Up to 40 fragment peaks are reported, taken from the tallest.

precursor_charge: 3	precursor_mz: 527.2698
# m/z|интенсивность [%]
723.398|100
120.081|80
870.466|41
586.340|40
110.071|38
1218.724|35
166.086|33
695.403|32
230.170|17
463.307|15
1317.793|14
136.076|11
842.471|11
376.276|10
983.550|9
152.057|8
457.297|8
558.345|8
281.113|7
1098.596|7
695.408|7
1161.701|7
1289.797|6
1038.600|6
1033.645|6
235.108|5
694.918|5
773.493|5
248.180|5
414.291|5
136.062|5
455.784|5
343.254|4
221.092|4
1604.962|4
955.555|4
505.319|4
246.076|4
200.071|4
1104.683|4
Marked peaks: 110.071 [imm. H]; 120.081 [imm. F]; 166.086 [y1+]; 230.170 [whole tag]; 281.113 [y2+]; 343.254 [b1+]; 457.297 [b2+]; 558.345 [a3+]; 586.340 [b3+]; 695.403 [a4+]; 723.398 [b4+]; 842.471 [a5+]; 870.466 [b5+]; 955.555 [a6+]; 983.550 [b6+]
First choice: (tmt)-LNEHFLNTTDF
Confidence: high, 99%
Molecular formula: C69[13C]4H107N16[15N]O22
Error: -0.3 ppm
Backbone bonds with an ion: 8 of 10
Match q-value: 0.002
Protein's organism: Homo sapiens
Stretches of unproven order: N7-T9

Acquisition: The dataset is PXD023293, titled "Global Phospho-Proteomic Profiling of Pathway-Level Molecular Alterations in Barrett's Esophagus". The origin of the sample is Homo sapiens. Sample details: material: esophageal biopsy; multiplexed: Barrett's esophagus, paired adjacent normal and non-Barrett's control biopsies. Digestion: trypsin. Mass spectrometer used: Q Exactive HF-X. Processing: isotope clusters collapsed and converted to charge 1; other peaks left as measured.